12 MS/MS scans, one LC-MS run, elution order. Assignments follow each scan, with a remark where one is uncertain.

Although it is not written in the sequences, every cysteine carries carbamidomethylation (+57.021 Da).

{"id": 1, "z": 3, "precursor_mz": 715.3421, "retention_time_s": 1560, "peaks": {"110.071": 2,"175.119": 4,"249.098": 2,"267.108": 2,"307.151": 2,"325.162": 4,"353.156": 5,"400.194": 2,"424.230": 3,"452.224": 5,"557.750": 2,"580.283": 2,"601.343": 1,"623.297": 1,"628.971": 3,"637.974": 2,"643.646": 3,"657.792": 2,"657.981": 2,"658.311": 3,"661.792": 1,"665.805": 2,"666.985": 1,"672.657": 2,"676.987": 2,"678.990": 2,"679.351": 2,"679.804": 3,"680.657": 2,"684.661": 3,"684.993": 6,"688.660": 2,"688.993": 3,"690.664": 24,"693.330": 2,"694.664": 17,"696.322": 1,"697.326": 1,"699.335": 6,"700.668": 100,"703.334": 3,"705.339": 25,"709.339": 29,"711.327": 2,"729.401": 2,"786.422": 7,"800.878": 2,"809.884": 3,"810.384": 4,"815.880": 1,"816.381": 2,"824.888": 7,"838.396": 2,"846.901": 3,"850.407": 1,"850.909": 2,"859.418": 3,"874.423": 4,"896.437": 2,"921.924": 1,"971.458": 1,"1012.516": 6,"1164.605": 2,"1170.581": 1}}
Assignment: no confident match

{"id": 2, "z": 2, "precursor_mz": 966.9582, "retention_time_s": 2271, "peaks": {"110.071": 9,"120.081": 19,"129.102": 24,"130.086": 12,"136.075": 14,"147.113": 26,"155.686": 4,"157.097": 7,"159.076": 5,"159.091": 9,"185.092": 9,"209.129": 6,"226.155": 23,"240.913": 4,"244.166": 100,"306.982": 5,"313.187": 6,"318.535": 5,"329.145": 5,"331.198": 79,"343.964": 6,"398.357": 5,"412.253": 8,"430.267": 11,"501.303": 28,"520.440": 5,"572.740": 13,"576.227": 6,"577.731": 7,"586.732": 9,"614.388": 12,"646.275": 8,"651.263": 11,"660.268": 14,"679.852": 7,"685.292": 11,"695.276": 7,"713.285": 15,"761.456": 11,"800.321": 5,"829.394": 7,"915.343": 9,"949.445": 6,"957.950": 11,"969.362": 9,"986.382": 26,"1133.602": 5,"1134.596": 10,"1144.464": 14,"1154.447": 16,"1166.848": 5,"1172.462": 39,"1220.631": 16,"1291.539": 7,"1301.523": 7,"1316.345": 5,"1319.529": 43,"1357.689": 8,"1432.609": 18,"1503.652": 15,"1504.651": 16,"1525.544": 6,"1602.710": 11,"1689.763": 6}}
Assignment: TGTSNN[Deamidated]HSDAWFIAVSPK (0.55); else TGTSN[Deamidated]NHSDAWFIAVSPK (0.40)
These differ only in where the modification sits.
Assignments (best match):
| m/z | ion |
|---|---|
| 110.071 | immonium H |
| 120.081 | immonium F |
| 129.102 | y1-18 |
| 130.086 | y1-17 |
| 147.113 | y1 |
| 157.097 | int. SP-28 |
| 159.076 | b2 |
| 159.091 | immonium W |
| 185.092 | int. SP |
| 226.155 | y2-18 |
| 244.166 | y2 |
| 313.187 | y3-18 |
| 329.145 | b4-18 |
| 331.198 | y3 |
| 412.253 | y4-18 |
| 430.267 | y4 |
| 501.303 | y5 |
| 576.227 | b6 |
| 577.731 | b11-18^2+ |
| 586.732 | b11^2+ |
| 614.388 | y6 |
| 651.263 | b12-18^2+ |
| 660.268 | b12^2+ |
| 685.292 | a7 |
| 695.276 | b7-18 |
| 713.285 | b7 |
| 761.456 | y7 |
| 800.321 | b8 |
| 915.343 | b9 |
| 957.950 | prec-18^2+ |
| 969.362 | b10-17 |
| 986.382 | b10 |
| 1133.602 | y10 |
| 1144.464 | a11 |
| 1154.447 | b11-18 |
| 1172.462 | b11 |
| 1220.631 | y11 |
| 1291.539 | a12 |
| 1301.523 | b12-18 |
| 1319.529 | b12 |
| 1357.689 | y12 |
| 1432.609 | b13 |
| 1503.652 | b14 |
| 1504.651 | b14 isotope |
| 1602.710 | b15 |
| 1689.763 | b16 |

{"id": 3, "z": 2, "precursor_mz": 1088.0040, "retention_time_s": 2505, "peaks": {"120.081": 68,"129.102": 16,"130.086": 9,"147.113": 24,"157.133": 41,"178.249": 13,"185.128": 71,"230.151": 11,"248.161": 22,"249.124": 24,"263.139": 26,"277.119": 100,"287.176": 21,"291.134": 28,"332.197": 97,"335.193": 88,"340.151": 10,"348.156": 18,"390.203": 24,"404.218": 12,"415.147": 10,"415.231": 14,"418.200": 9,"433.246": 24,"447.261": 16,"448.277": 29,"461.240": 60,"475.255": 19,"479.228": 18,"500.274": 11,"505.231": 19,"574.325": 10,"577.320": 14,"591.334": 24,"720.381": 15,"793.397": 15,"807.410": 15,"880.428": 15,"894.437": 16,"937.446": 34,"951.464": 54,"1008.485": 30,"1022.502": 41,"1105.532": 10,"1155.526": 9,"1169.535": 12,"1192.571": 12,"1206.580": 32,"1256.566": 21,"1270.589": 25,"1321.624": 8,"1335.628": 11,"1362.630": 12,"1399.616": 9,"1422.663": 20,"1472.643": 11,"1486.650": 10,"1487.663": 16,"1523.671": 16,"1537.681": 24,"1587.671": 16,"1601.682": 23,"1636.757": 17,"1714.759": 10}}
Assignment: AIFEIDSETM[Oxidation]AGSSEE[Methyl]ISTK (0.45); else AIFEIDSETM[Oxidation]AGSSE[Methyl]EISTK (0.45)
These differ only in where the modification sits.
Assignments (best match):
| m/z | ion |
|---|---|
| 120.081 | immonium F |
| 129.102 | y1-18 |
| 130.086 | y1-17 |
| 147.113 | y1 |
| 157.133 | a2 |
| 185.128 | b2 |
| 230.151 | y2-18 |
| 248.161 | y2 |
| 249.124 | int. FE-28 |
| 277.119 | int. FE |
| 332.197 | b3 |
| 335.193 | y3 |
| 390.203 | int. IFE |
| 433.246 | a4 |
| 448.277 | y4 |
| 461.240 | b4 |
| 505.231 | int. FEID |
| 574.325 | b5 |
| 591.334 | y5 |
| 720.381 | y6 |
| 807.410 | y7 |
| 894.437 | y8 |
| 951.464 | y9 |
| 1022.502 | y10 |
| 1105.532 | y11-64 |
| 1169.535 | y11 |
| 1206.580 | y12-64 |
| 1270.589 | y12 |
| 1335.628 | y13-64 |
| 1399.616 | y13 |
| 1422.663 | y14-64 |
| 1486.650 | y14 |
| 1487.663 | y14 isotope |
| 1537.681 | y15-64 |
| 1601.682 | y15 |
| 1714.759 | y16 |

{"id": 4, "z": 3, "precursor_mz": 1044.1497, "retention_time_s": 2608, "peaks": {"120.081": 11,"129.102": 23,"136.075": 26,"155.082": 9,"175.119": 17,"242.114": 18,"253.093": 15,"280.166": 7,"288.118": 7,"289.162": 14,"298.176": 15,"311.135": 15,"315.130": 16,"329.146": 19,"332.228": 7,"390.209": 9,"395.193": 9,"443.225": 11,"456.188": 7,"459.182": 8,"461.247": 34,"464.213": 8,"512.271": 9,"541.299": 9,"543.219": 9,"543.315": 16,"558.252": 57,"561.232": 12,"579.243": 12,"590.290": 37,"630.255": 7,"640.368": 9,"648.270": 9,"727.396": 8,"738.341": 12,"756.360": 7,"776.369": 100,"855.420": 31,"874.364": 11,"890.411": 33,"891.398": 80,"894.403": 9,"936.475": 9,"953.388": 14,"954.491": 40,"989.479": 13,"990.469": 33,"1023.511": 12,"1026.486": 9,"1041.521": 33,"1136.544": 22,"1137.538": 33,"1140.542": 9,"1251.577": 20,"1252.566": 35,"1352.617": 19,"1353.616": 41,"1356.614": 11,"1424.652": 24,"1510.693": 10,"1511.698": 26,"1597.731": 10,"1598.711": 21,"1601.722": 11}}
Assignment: DAQKDPTVVSPGSSYSSATDFVN[Deamidated]WEATNR (0.90); else DAQKDPTVVSPGSSYSSATDFVNWEATNR at M+1 (0.10)
A deamidated peptide is hard to tell from a heavier isotope of the unmodified one.
Mods: deamidation on N23
Residues whose order the peaks leave open: D1-Q3, P6-T7, P11-Y15
Assignments (best match):
| m/z | ion |
|---|---|
| 120.081 | immonium F |
| 136.075 | immonium Y |
| 155.082 | int. PG |
| 175.119 | y1 |
| 242.114 | int. SPG |
| 280.166 | int. PTV-18 |
| 288.118 | int. ATD |
| 289.162 | y2 |
| 298.176 | int. PTV |
| 315.130 | b3 |
| 329.146 | int. SPGS |
| 390.209 | y3 |
| 443.225 | b4 |
| 461.247 | y4 |
| 558.252 | b5 |
| 579.243 | int. PGSSYS |
| 590.290 | y5 |
| 738.341 | b7-18 |
| 756.360 | b7 |
| 776.369 | y6 |
| 855.420 | b8 |
| 874.364 | y7-17 |
| 891.398 | y7 |
| 936.475 | b9-18 |
| 954.491 | b9 |
| 990.469 | y8 |
| 1023.511 | b10-18 |
| 1041.521 | b10 |
| 1137.538 | y9 |
| 1252.566 | y10 |
| 1353.616 | y11 |
| 1424.652 | y12 |
| 1598.711 | y14 |

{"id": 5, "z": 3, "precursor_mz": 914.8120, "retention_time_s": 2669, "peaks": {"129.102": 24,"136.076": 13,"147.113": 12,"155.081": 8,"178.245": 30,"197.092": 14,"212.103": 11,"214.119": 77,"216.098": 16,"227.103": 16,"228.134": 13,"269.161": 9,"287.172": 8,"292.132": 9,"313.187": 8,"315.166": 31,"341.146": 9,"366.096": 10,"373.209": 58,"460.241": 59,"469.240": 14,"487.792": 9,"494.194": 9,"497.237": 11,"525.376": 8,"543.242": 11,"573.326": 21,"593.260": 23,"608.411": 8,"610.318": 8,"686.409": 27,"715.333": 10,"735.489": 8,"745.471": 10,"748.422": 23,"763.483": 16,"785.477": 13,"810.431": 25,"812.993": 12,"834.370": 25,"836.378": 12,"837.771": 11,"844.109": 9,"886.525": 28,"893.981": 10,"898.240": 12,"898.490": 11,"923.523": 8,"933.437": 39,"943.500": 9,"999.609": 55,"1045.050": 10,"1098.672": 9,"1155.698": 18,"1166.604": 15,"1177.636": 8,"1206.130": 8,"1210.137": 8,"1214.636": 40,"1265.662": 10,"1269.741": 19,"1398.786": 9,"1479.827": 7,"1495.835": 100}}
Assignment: VNTPGSVSDM[Dioxidation]KVPENGVLTVLISPEK (0.80)
Assignments:
| m/z | ion |
|---|---|
| 129.102 | y1-18 |
| 147.113 | y1 |
| 155.081 | int. PG |
| 197.092 | b2-17 |
| 214.119 | b2 |
| 216.098 | int. NT |
| 227.103 | int. PE |
| 287.172 | a3 |
| 292.132 | int. M[Dioxidation]K |
| 315.166 | b3 |
| 341.146 | int. PEN |
| 366.096 | int. SDM[Dioxidation] |
| 373.209 | y3 |
| 460.241 | y4 |
| 469.240 | b5 |
| 494.194 | int. SDM[Dioxidation]K |
| 497.237 | int. PENGV |
| 543.242 | int. PGSVSD |
| 573.326 | y5 |
| 610.318 | int. PENGVL |
| 686.409 | y6 |
| 748.422 | y14^2+ |
| 785.477 | y7 |
| 886.525 | y8 |
| 999.609 | y9 |
| 1098.672 | y10 |
| 1155.698 | y11 |
| 1206.130 | y23-17^2+ |
| 1214.636 | y23^2+ |
| 1269.741 | y12 |
| 1398.786 | y13 |
| 1495.835 | y14 |

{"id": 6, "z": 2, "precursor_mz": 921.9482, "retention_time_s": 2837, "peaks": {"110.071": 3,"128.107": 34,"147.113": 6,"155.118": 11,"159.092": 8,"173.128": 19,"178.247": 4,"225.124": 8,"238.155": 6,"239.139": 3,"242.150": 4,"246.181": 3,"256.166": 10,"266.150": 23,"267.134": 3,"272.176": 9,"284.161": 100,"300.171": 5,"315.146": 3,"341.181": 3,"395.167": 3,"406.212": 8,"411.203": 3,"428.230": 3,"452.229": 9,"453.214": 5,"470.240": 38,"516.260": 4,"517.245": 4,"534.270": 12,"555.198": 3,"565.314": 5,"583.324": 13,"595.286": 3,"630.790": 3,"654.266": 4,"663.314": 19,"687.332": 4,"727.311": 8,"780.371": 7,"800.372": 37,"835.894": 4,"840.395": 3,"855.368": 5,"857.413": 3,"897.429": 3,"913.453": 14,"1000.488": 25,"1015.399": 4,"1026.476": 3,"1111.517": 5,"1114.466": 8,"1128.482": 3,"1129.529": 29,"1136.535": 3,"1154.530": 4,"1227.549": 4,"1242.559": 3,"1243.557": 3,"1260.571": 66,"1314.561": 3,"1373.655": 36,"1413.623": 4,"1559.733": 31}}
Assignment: [Acetyl]-LQWIMESIHEQCVK (0.75)
Assignments:
| m/z | ion |
|---|---|
| 110.071 | immonium H |
| 128.107 | a1 |
| 147.113 | y1 |
| 159.092 | immonium W |
| 246.181 | y2 |
| 256.166 | a2 |
| 266.150 | b2-18 |
| 267.134 | b2-17 |
| 272.176 | int. WI-28 |
| 284.161 | b2 |
| 300.171 | int. WI |
| 315.146 | int. QW |
| 395.167 | int. HEQ |
| 406.212 | y3 |
| 428.230 | int. QWI |
| 452.229 | b3-18 |
| 453.214 | b3-17 |
| 470.240 | b3 |
| 516.260 | y4-18 |
| 517.245 | y4-17 |
| 534.270 | y4 |
| 555.198 | int. HEQC |
| 565.314 | b4-18 |
| 583.324 | b4 |
| 630.790 | y10^2+ |
| 663.314 | y5 |
| 687.332 | y11^2+ |
| 780.371 | y12^2+ |
| 800.372 | y6 |
| 835.894 | y13-17^2+ |
| 913.453 | y7 |
| 1000.488 | y8 |
| 1111.517 | y9-18 |
| 1129.529 | y9 |
| 1242.559 | y10-18 |
| 1243.557 | y10-18 isotope |
| 1260.571 | y10 |
| 1373.655 | y11 |
| 1559.733 | y12 |

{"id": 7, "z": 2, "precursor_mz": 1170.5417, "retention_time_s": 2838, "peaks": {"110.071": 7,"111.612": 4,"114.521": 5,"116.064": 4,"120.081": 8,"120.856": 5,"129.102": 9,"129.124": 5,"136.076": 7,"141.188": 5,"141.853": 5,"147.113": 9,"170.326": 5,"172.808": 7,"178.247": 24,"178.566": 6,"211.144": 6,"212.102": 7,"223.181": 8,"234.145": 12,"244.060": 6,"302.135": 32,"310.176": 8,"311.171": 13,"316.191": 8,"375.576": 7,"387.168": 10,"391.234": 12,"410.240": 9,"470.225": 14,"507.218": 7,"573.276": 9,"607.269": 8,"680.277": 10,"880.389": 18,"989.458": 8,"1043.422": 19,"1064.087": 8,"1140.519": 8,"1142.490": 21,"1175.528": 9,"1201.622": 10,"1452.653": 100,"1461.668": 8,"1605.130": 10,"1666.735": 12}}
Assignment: SDVLGTTDVPNVVM[Dioxidation]TVTDDDSK (0.40)
Assignments:
| m/z | ion |
|---|---|
| 129.102 | y1-18 |
| 147.113 | y1 |
| 212.102 | int. PN |
| 234.145 | y2 |
| 302.135 | b3 |
| 311.171 | int. VPN |
| 410.240 | int. VPNV |
| 680.277 | y6 |
| 880.389 | y8 |
| 1043.422 | y9 |
| 1142.490 | y10 |
| 1452.653 | y13 |

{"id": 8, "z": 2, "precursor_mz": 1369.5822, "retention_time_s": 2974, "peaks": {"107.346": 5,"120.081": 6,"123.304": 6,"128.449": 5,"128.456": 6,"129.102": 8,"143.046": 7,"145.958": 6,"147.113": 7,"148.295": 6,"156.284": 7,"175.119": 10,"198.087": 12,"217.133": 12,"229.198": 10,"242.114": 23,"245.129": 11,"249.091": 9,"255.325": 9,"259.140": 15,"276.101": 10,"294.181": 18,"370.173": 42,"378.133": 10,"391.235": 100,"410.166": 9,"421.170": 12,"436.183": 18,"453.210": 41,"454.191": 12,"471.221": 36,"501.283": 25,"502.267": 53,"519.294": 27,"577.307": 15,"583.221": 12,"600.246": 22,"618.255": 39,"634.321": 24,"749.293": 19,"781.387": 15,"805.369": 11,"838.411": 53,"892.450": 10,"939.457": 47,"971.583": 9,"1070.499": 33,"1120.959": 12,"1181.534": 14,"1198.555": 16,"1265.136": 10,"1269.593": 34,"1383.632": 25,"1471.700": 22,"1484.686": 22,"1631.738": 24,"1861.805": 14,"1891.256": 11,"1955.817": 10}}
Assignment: [Delta:H(2)C(2)]-TNQTM[Oxidation]MQDDFTNAQMTGFDQPFK (0.90)
Mods: an acetaldehyde adduct on the N-terminus and oxidation on M5
Residues whose order the peaks leave open: T1-N2
Assignments:
| m/z | ion |
|---|---|
| 120.081 | immonium F |
| 129.102 | y1-18 |
| 147.113 | y1 |
| 217.133 | int. PF-28 |
| 242.114 | b2 |
| 245.129 | int. PF |
| 249.091 | int. TM[Oxidation] |
| 294.181 | y2 |
| 370.173 | b3 |
| 378.133 | int. DDF |
| 391.235 | y3 |
| 421.170 | int. TGFD |
| 453.210 | b4-18 |
| 454.191 | b4-17 |
| 471.221 | b4 |
| 501.283 | y4-18 |
| 502.267 | y4-17 |
| 519.294 | y4 |
| 600.246 | b5-18 |
| 618.255 | b5 |
| 634.321 | y5 |
| 749.293 | b6 |
| 781.387 | y6 |
| 838.411 | y7 |
| 939.457 | y8 |
| 1070.499 | y9 |
| 1181.534 | y10-17 |
| 1198.555 | y10 |
| 1269.593 | y11 |
| 1383.632 | y12 |
| 1484.686 | y13 |
| 1631.738 | y14 |
| 1861.805 | y16 |

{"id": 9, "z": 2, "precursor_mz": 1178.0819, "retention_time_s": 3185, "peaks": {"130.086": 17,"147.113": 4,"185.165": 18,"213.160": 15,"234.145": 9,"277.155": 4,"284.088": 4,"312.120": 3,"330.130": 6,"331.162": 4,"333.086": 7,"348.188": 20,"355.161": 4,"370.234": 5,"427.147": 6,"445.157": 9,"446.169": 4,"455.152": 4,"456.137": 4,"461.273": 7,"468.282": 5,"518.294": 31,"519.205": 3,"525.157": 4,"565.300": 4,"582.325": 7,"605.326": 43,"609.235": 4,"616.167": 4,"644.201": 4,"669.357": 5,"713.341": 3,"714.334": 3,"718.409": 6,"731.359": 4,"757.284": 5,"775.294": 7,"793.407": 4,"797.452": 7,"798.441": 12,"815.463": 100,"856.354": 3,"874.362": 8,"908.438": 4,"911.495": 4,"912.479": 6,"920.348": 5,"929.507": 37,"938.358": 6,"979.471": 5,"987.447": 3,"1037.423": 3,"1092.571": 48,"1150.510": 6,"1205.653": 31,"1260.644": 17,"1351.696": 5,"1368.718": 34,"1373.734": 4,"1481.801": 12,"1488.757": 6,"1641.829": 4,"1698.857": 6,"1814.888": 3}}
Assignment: no confident match

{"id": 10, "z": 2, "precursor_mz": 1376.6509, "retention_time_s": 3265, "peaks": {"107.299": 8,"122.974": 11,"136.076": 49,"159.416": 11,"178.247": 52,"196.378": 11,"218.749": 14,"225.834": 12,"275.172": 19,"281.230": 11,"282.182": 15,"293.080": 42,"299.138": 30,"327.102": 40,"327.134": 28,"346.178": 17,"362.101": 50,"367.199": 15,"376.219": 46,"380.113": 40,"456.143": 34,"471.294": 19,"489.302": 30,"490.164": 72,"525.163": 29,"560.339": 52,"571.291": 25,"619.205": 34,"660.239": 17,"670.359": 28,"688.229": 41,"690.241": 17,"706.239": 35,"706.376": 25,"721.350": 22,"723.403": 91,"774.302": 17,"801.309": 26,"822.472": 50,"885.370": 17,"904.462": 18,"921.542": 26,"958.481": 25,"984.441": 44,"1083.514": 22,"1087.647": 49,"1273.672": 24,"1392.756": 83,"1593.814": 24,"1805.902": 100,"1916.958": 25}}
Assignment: YYM[Dioxidation]ESIQPDSNPTCLVVYALTQK (0.90)
Mods: dioxidation on M3
Residues whose order the peaks leave open: I6-Q7, P8-N11, P12-L15, Q22-K23
Assignments:
| m/z | ion |
|---|---|
| 136.076 | immonium Y |
| 275.172 | y2 |
| 293.080 | int. M[Dioxidation]E |
| 299.138 | a2 |
| 327.102 | int. YM[Dioxidation] |
| 327.134 | b2 |
| 362.101 | int. M[Dioxidation]ES-18 |
| 376.219 | y3 |
| 380.113 | int. M[Dioxidation]ES |
| 456.143 | int. YM[Dioxidation]E |
| 471.294 | y4-18 |
| 489.302 | y4 |
| 490.164 | b3 |
| 560.339 | y5 |
| 571.291 | int. PTCLV |
| 619.205 | b4 |
| 670.359 | int. PTCLVV |
| 688.229 | b5-18 |
| 706.239 | b5 |
| 706.376 | y6-17 |
| 723.403 | y6 |
| 801.309 | b6-18 |
| 822.472 | y7 |
| 921.542 | y8 |
| 958.481 | y17-18^2+ |
| 1392.756 | y12 |
| 1805.902 | y16 |

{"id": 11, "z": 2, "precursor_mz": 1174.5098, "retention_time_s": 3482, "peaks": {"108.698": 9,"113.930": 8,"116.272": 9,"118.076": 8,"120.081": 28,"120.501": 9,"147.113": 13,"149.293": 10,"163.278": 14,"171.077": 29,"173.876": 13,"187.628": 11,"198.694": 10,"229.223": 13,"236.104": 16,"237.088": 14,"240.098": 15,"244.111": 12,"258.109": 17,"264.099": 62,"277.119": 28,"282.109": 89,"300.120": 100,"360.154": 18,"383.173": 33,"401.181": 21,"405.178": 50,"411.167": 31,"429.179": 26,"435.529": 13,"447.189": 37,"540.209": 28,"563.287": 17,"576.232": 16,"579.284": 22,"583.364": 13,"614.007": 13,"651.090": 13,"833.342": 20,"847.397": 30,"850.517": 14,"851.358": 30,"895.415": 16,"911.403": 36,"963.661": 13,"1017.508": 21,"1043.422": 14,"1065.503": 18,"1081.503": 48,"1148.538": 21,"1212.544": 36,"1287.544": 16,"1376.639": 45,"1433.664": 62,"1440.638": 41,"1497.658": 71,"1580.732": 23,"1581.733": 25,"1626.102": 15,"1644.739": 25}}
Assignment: [Acetyl]-EQFEQFGPMMGLSNM[Oxidation]GDMIK (0.50); else [Acetyl]-EQFEQFGPMMGLSNMGDM[Oxidation]IK (0.35)
These differ only in where the modification sits.
Assignments (best match):
| m/z | ion |
|---|---|
| 120.081 | immonium F |
| 147.113 | y1 |
| 240.098 | int. EQ-18 |
| 258.109 | int. EQ |
| 277.119 | int. FE |
| 282.109 | b2-18 |
| 300.120 | b2 |
| 405.178 | int. QFE |
| 429.179 | b3-18 |
| 447.189 | b3 |
| 563.287 | y5 |
| 576.232 | b4 |
| 833.342 | b6-18 |
| 847.397 | y8-64 |
| 851.358 | b6 |
| 911.403 | y8 |
| 1017.508 | y10-64 |
| 1081.503 | y10 |
| 1212.544 | y11 |
| 1376.639 | y13-64 |
| 1433.664 | y14-64 |
| 1440.638 | y13 |
| 1497.658 | y14 |
| 1580.732 | y15-64 |
| 1581.733 | y15-64 isotope |
| 1644.739 | y15 |

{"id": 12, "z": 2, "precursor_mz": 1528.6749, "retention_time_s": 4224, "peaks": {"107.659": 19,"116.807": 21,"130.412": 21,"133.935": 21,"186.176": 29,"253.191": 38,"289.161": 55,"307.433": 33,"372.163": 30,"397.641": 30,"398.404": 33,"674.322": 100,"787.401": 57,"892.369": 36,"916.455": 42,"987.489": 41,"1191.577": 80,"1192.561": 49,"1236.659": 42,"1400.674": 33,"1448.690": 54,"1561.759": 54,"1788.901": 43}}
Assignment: DNEVNDMM[Oxidation]ATMNLIQ[Deamidated]QGFAEINAAENR (0.25); else DNEVNDM[Oxidation]MATMNLIQQ[Deamidated]GFAEINAAENR (0.25); else DNEVNDM[Oxidation]MATMNLIQ[Deamidated]QGFAEINAAENR (0.25); else DNEVNDMMATM[Oxidation]NLIQ[Deamidated]QGFAEINAAENR (0.10)
These differ only in where the modification sits.
Assignments (best match):
| m/z | ion |
|---|---|
| 289.161 | y2 |
| 674.322 | y6 |
| 787.401 | y7 |
| 916.455 | y8 |
| 987.489 | y9 |
| 1191.577 | y11 |
| 1448.690 | y13 |
| 1561.759 | y14 |
| 1788.901 | y16 |

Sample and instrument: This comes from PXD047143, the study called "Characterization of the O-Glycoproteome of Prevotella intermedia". Organism: Prevotella intermedia ATCC 25611 = DSM 20706. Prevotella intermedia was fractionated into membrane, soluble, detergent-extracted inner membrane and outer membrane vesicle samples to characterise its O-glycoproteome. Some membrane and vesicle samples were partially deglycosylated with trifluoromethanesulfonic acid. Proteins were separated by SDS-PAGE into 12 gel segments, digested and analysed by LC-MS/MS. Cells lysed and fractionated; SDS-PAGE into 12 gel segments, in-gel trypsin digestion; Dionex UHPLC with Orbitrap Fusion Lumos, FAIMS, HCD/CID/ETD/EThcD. Sample details: strain: ATCC 25611. Cleaved with trypsin. The measurements were made on Orbitrap Fusion Lumos.